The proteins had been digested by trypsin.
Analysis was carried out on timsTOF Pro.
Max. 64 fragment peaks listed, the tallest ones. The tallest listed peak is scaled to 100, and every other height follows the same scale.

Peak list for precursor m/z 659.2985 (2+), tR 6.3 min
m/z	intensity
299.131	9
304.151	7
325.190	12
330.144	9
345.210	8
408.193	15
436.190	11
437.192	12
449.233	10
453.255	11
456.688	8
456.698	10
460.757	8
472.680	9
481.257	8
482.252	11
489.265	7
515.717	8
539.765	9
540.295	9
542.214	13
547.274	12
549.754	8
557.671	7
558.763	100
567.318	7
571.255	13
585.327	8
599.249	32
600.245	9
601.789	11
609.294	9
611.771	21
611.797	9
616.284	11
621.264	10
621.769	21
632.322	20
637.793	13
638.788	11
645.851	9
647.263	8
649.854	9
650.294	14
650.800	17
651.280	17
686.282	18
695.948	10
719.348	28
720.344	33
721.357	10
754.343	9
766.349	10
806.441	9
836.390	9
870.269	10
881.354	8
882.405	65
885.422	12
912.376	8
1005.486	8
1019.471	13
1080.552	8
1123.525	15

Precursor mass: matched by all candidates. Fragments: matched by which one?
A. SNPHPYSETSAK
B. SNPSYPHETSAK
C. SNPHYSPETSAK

The answer is C.

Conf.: almost certain, 99%
Peak labels:
632.322 → y6
719.348 → y7
882.405 → y8
1019.471 → y9
558.763 → y10++
299.131 → b3
436.190 → b4
599.249 → b5
686.282 → b6
912.376 → b8
456.698 → b8++
549.754 → y10-H2O++
542.214 → b10-NH3++
408.193 → a4
571.255 → a5
650.294 → p-H2O++
650.800 → p-H2O++ isotope